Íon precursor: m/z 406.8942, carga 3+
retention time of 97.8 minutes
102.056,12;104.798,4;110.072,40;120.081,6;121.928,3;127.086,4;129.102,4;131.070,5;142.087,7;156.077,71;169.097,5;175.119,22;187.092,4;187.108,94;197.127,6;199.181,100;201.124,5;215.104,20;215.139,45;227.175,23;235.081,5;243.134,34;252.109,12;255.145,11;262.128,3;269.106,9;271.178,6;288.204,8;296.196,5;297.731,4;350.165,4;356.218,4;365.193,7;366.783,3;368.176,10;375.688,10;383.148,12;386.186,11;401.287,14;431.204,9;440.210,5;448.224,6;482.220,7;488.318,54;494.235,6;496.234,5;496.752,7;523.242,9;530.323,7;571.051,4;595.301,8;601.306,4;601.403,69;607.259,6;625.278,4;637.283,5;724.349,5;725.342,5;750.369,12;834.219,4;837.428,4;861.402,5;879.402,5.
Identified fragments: 199.181 is a2, 156.077 is y1, 110.072 is imm. H, 227.175 is b2, 383.148 is internal NHM, 102.056 is imm. E, 750.369 is y6, 255.145 is y2, 386.186 is y3, 368.176 is y3-H2O, 375.688 is y6(2+), 431.204 is y7-H2O(2+), 523.242 is y4, 482.220 is internal NHMV, 365.193 is internal INH, 496.752 is y8(2+), 494.235 is internal EINH, 496.234 is internal INHM, 637.283 is y5, 861.402 is y7-H2O, 440.210 is y7(2+), 356.218 is internal LLE, 262.128 is y4(2+)
Assignment: LLLEINHMVH, 0.99
Molecular formula: C55H91N15O14S; Precursor mass error: +1.4 ppm; Neutral mass: 1217.661 Da; Order not shown by the fragments: none

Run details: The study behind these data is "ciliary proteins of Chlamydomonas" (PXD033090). Species sampled: Chlamydomonas reinhardtii. Conditions of this sample: strain: 21gr (CC-1690, mt+); genotype: wild type; material: cilia. Digestion protease: trypsin. Which instrument and fragmentation? Q Exactive HF and HCD.